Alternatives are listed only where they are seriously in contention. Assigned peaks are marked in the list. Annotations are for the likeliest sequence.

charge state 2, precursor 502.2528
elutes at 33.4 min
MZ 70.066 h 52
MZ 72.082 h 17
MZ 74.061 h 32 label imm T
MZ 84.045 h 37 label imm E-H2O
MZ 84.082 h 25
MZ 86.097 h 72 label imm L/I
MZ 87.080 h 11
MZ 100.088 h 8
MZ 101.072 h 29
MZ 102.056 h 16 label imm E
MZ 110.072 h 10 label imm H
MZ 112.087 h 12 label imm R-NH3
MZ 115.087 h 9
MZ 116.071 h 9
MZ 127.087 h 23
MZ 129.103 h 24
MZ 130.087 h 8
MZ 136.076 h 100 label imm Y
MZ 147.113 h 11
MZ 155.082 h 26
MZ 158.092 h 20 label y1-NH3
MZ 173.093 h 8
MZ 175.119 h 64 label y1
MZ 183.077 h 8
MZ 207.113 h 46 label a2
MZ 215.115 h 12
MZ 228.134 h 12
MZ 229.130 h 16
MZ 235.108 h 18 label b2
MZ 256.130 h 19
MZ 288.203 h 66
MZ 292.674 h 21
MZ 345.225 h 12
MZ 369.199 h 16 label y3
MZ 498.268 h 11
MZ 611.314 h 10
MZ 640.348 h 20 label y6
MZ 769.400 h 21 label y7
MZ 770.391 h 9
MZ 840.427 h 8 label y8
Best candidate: YAEGTIGHR (99%)
Mods: none
Calculated mass: 1002.4883 Da
Precursor error: +2.7 ppm
Explained intensity: 52%
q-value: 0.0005
Order not shown by the fragments: G4-I6, G7-H8

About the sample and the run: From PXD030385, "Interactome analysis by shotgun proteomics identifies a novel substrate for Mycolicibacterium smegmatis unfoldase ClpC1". The sample under study is from Mycolicibacterium smegmatis MC2 155. The sample: strain: MC2155; treatment: anti-FLAG co-immunoprecipitation. Proteolysis: trypsin. Note that the instrument was Q Exactive.